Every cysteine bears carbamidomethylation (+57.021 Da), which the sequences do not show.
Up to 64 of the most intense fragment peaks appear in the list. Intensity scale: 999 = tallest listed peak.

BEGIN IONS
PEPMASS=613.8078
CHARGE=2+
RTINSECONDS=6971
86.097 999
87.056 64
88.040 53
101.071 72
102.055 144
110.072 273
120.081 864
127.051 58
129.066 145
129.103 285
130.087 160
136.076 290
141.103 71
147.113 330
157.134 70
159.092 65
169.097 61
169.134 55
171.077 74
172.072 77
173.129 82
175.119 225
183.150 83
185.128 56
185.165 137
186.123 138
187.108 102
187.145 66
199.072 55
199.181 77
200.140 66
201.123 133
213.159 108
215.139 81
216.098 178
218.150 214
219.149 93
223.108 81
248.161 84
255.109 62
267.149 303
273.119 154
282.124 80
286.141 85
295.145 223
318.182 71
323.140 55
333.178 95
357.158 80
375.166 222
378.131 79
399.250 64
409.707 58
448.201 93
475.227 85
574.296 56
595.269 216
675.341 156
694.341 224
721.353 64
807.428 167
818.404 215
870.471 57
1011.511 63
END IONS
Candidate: TNGFLVFDDAK [99%]
Mods: none; Chemical formula: C56H83N13O18; Theoretical neutral mass: 1225.5979 Da; Cleavages seen: 9 of 10; Protein's organism: Caenorhabditis elegans; Order not shown by the fragments: T1-N2
Annotated peaks:
mz,ion
86.10,immonium L/I
87.06,immonium N
88.04,immonium D
120.08,immonium F
129.10,y1-H2O+
130.09,y1-NH3+
147.11,y1+
172.07,internal NG
185.17,internal LV-CO
199.07,b2-NH3+
200.14,y2-H2O+
201.12,y2-NH3+
213.16,internal LV
216.10,b2+
218.15,y2+
255.11,b3-H2O+
273.12,b3+
318.18,internal GFL
333.18,y3+
378.13,internal FDD
448.20,y4+
595.27,y5+
694.34,y6+
807.43,y7+
1011.51,y9+

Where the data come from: Organisms in this study: Caenorhabditis elegans and Homo sapiens. The protein sample was treated with trypsin for digestion. Spectra from Q Exactive HF, fragmentation method HCD.